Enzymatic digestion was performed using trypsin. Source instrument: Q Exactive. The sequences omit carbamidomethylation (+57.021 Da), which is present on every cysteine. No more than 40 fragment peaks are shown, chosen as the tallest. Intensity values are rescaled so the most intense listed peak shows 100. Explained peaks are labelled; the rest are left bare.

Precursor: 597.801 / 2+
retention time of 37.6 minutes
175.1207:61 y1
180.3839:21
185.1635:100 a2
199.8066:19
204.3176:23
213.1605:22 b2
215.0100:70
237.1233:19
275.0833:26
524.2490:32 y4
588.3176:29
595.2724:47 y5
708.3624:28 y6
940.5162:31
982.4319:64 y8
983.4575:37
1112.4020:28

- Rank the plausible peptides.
  IVNCLAAYDR [secure]

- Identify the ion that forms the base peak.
  The peak at m/z 185.1635 is a2: the first 2 residues (IV), charge 1+, minus CO.

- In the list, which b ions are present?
  b2.

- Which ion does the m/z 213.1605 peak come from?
  That's b2 at m/z 213.1605, in other words the first 2 residues (IV), charge 1+.

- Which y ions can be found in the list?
  y1, y4, y5, y6 and y8.